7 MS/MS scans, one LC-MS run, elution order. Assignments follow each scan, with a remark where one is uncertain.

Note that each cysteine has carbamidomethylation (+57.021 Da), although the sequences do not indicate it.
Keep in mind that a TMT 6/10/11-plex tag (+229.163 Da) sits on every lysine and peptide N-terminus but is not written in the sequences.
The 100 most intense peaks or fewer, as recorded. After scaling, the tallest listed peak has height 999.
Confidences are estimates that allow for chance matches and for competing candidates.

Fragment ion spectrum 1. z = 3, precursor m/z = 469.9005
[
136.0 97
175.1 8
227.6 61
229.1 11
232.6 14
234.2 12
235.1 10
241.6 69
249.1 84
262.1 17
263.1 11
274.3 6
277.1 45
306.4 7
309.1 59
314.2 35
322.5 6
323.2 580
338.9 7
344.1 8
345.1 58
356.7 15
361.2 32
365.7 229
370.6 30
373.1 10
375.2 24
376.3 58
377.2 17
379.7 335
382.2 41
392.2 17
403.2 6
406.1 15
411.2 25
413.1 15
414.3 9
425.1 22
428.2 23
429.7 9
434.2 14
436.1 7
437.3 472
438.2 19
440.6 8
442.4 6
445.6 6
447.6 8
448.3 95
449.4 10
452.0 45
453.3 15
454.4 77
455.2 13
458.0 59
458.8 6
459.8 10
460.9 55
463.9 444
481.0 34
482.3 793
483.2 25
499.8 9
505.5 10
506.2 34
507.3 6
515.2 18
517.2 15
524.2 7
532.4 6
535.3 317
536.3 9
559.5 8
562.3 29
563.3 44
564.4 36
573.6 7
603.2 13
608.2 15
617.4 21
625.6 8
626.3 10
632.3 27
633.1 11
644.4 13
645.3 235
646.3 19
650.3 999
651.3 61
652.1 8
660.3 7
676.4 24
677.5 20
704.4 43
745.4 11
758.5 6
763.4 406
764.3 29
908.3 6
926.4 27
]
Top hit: DHYLDSSWR (confidence 0.99)
Formula: C60[13C]4H91N16[15N]O19
Backbone bonds with an ion: 7 of 8
From protein: Deubiquitinase MYSM1 (MYSM1, Q5VVJ2)
Protein positions: 35-43
Residues whose order the peaks leave open: W8-R9
Fragment annotation: 361.2 is y2 +WR; 448.3 is y3 +S; 535.3 is y4 +S; 650.3 is y5 +D; 763.4 is y6 +L; 382.2 is y6++; 926.4 is y7 +Y; 345.1 is b1 +D; 482.3 is b2 +H; 241.6 is b2++; 645.3 is b3 +Y; 323.2 is b3++; 379.7 is b4++ +L; 437.3 is b5++ +D; 481.0 is b6++ +S; 632.3 is y5-H2O; 136.0 is immonium Y; 449.4 is y3 13C; 483.2 is b2 13C; 536.3 is y4 13C; 633.1 is y5-H2O 13C; 646.3 is b3 13C; 651.3 is y5 13C; 764.3 is y6 13C

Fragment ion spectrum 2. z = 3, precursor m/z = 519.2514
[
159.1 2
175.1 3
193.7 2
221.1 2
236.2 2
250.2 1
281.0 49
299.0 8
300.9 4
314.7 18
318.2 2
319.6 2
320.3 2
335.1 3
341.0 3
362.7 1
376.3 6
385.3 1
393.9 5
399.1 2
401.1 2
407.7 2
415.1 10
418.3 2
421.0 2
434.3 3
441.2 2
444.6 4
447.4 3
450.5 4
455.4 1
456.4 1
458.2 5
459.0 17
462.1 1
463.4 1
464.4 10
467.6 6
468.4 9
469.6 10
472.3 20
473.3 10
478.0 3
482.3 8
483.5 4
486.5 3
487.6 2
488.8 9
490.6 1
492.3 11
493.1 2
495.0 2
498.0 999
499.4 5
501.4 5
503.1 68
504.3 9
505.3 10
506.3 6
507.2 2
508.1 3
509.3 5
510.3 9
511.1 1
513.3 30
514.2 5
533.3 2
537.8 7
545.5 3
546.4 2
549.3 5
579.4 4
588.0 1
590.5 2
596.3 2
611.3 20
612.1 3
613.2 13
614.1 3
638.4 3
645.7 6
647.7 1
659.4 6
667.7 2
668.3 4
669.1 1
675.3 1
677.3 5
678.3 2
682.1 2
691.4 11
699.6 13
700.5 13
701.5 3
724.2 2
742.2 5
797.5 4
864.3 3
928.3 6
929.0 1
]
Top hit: RLEWEM(ox)MCR (confidence 0.55); else RLEWEMM(ox)CR (confidence 0.35)
Same sequence; the site is what is uncertain.
From protein: RRP15-like protein (RRP15, Q9Y3B9)
Protein positions: 139-147
Fragment annotation, assuming the first: 472.3 is b5++; 513.3 is prec-H2O+++

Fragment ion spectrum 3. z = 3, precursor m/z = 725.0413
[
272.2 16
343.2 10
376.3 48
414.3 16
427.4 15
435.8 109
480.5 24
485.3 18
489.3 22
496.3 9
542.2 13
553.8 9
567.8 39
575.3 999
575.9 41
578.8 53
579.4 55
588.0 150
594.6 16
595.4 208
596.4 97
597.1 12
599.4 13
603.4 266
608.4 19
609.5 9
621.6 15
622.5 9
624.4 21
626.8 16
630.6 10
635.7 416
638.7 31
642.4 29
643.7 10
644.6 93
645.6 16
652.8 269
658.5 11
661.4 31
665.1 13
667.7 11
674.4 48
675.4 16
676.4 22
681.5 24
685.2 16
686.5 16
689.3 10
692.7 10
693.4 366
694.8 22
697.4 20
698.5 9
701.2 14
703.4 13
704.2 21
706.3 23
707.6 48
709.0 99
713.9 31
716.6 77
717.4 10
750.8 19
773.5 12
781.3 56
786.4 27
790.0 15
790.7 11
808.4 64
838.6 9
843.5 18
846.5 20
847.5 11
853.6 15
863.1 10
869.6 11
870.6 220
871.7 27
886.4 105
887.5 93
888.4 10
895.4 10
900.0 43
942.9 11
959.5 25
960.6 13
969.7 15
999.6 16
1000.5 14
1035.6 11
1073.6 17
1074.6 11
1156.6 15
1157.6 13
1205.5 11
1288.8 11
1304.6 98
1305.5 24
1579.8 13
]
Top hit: ASQSAGDINTIYQPPEPR (confidence 0.90)
Formula: C91[13C]4H150N25[15N]O32
Backbone bonds with an ion: 6 of 17
From protein: Mitogen-activated protein kinase kinase kinase 3 (MAP3K3, Q99759)
Protein positions: 144-161
Residues whose order the peaks leave open: A1-S4, G6-I8, N9-T10, Y12-Q13, P14-R18
Fragment annotation: 595.4 is y5; 886.4 is y7 +YQ; 603.4 is b4; 674.4 is b5 +A; 959.5 is b8 +GDI; 588.0 is b10++ +NT; 644.6 is b11++ +I; 706.3 is y6-NH3; 578.8 is b10-H2O++; 635.7 is b11-H2O++; 575.3 is a4; 596.4 is y5 13C; 675.4 is b5 13C; 960.6 is b8 13C

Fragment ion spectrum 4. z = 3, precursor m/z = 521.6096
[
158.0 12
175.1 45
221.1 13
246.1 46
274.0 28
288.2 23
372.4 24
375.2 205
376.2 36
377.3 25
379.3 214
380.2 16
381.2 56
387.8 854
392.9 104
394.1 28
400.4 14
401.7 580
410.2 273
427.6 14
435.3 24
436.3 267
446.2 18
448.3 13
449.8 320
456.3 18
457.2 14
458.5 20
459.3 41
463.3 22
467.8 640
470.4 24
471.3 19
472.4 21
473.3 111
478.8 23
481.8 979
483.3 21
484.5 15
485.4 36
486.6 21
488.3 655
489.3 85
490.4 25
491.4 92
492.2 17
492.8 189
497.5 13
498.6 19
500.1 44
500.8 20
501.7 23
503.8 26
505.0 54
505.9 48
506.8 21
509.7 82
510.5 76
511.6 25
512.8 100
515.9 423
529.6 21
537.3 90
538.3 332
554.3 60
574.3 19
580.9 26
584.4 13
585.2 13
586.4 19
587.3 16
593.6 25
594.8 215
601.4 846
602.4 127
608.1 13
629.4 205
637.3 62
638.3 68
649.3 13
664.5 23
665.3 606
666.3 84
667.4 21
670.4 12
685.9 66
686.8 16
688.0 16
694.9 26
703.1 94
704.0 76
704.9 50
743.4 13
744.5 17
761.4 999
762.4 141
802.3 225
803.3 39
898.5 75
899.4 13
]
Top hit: FCQHCILSLR (confidence 0.99)
Formula: C65[13C]4H112N19[15N]O17S2
Backbone bonds with an ion: 8 of 9
From protein: TNF receptor-associated factor 5 (TRAF5, O00463)
Protein positions: 64-73
Residues whose order the peaks leave open: F1-C2
Fragment annotation: 175.1 is y1 +R; 288.2 is y2 +L; 375.2 is y3 +S; 488.3 is y4 +L; 601.4 is y5 +I; 761.4 is y6 +C; 381.2 is y6++; 898.5 is y7 +H; 449.8 is y7++; 537.3 is b2 +FC; 665.3 is b3 +Q; 802.3 is b4 +H; 401.7 is b4++; 481.8 is b5++ +C; 538.3 is b6++ +I; 594.8 is b7++ +L; 638.3 is b8++ +S; 694.9 is b9++ +L; 629.4 is b8-H2O++; 637.3 is a3; 515.9 is prec-H2O+++; 376.2 is y3 13C; 489.3 is y4 13C; 602.4 is y5 13C; 666.3 is b3 13C; 762.4 is y6 13C; 803.3 is b4 13C; 899.4 is y7 13C

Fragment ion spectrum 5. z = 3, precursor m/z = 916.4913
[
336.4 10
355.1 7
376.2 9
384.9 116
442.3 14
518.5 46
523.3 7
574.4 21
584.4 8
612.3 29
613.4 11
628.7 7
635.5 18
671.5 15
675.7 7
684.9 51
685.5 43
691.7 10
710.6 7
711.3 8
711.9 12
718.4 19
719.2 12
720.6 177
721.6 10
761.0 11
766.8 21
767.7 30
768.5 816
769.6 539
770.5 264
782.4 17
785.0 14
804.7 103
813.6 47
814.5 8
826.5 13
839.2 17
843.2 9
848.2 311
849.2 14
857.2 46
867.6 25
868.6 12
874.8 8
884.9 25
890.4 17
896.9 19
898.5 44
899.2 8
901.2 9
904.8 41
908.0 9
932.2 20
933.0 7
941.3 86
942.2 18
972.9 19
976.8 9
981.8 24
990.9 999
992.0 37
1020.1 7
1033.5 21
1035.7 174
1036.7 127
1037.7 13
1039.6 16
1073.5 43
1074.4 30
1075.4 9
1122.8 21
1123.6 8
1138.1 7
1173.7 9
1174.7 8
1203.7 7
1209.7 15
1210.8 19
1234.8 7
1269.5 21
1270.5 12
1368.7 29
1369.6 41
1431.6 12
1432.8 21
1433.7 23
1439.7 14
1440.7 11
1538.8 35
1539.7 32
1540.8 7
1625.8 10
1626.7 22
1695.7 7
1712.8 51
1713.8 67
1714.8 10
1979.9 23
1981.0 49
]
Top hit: M(ox)PDEPEEPVVAVSSPAVPPPTK (confidence 0.99)
Formula: C117[13C]8H201N25[15N]2O39S
Backbone bonds with an ion: 10 of 21
From protein: Bromodomain-containing protein 4 (BRD4, O60885)
Protein positions: 457-478
Residues whose order the peaks leave open: M1-E7, P8-V9, P15-A16, P20-K22
Fragment annotation: 574.4 is y3 +PTK; 768.5 is y5 +PP; 384.9 is y5++; 867.6 is y6 +V; 1035.7 is y8 +PA; 518.5 is y8++; 1122.8 is y9 +S; 1073.5 is b7; 1269.5 is b9 +PV; 1368.7 is b10 +V; 684.9 is b10++; 1439.7 is b11 +A; 720.6 is b11++; 1538.8 is b12 +V; 1625.8 is b13 +S; 813.6 is b13++; 1712.8 is b14 +S; 857.2 is b14++; 941.3 is b16++ +PA; 1979.9 is b17 +V; 990.9 is b17++; 804.7 is b13-H2O++; 848.2 is b14-H2O++; 868.6 is y6 13C; 1036.7 is y8 13C; 1074.4 is b7 13C; 1270.5 is b9 13C; 1440.7 is b11 13C; 1539.7 is b12 13C; 1713.8 is b14 13C

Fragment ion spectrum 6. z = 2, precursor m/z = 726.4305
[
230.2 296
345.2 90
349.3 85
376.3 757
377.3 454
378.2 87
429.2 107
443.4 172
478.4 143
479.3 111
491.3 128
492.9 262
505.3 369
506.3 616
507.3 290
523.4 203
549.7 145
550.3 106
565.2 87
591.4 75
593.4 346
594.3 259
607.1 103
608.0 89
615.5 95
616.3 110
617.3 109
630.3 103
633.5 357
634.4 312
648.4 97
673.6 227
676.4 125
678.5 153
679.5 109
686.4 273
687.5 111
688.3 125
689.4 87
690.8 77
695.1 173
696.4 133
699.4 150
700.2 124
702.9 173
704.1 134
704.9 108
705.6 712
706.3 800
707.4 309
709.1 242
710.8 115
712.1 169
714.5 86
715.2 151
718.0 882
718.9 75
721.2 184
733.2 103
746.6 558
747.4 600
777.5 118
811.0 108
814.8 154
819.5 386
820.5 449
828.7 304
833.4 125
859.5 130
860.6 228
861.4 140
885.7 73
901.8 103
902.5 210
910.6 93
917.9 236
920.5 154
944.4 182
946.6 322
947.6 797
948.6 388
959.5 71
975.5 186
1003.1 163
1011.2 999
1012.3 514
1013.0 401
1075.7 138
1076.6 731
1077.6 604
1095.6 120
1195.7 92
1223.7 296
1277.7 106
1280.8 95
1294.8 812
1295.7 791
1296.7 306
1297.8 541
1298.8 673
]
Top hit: FESILQEK (confidence 0.99)
Formula: C61[13C]8H112N12[15N]2O19
Backbone bonds with an ion: 7 of 7
From protein: E3 ISG15--protein ligase HERC5 (HERC5, Q9UII4)
Protein positions: 131-138
Residues whose order the peaks leave open: none
Fragment annotation: 376.3 is y1 +K; 505.3 is y2 +E; 633.5 is y3 +Q; 746.6 is y4 +L; 859.5 is y5 +I; 946.6 is y6 +S; 1075.7 is y7 +E; 506.3 is b2 +FE; 593.4 is b3 +S; 819.5 is b5 +IL; 947.6 is b6 +Q; 1076.6 is b7 +E; 688.3 is b4-H2O; 349.3 is a1; 678.5 is a4; 948.6 is b6 13C; 1077.6 is b7 13C

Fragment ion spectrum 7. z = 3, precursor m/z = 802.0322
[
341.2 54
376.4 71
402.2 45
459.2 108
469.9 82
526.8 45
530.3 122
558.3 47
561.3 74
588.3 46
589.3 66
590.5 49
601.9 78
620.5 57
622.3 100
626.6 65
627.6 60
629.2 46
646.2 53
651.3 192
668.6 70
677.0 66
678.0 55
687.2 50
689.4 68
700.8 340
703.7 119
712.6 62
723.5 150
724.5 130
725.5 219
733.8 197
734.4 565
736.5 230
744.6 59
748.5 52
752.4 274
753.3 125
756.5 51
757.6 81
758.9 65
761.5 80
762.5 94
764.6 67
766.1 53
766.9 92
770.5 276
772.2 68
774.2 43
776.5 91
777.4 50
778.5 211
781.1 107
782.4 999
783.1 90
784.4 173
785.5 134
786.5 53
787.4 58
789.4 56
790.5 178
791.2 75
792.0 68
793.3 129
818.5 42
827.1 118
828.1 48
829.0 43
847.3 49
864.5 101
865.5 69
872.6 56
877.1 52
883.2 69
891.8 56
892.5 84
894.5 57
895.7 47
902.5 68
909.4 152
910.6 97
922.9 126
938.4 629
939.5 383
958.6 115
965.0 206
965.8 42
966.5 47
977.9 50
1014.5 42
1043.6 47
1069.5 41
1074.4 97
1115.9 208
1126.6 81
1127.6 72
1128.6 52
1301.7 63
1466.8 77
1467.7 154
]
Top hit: CAQYWPDQGCWTYGNIR (confidence 0.99)
Formula: C104[13C]4H151N28[15N]O30S2
Backbone bonds with an ion: 11 of 16
From protein: Receptor-type tyrosine-protein phosphatase alpha (PTPRA, P18433)
Protein positions: 350-366
Residues whose order the peaks leave open: C1-Q3, P6-Q8, N15-I16
Fragment annotation: 402.2 is y3 +NIR; 459.2 is y4 +G; 622.3 is y5 +Y; 723.5 is y6 +T; 909.4 is y7 +W; 1069.5 is y8 +C; 1126.6 is y9 +G; 1466.8 is y12 +PDQ; 733.8 is y12++; 827.1 is y13++ +W; 589.3 is b3 +CAQ; 752.4 is b4 +Y; 938.4 is b5 +W; 469.9 is b5++; 748.5 is b10++; 1115.9 is b16++; 561.3 is a3; 753.3 is b4 13C; 939.5 is b5 13C; 1127.6 is y9 13C

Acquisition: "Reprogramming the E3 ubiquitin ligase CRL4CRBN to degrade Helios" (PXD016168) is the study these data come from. Sample source (organism): Homo sapiens. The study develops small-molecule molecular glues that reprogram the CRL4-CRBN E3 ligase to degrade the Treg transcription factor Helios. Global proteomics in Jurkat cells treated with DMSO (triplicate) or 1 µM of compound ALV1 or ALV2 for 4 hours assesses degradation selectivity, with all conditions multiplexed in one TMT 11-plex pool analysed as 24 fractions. The sample: run type: fraction series; strain: Jurkat; material: cells; health: T-cell acute lymphoblastic leukemia cell line; time: 4 hours; tmt channels: vehicle (DMSO) x3, ALV1 1 µM, ALV2 1 µM; fraction: 7. Digest: trypsin. Instrument: Orbitrap Fusion Lumos (fragmentation by CID). Fragment masses are of low resolution, good to about 0.5 m/z.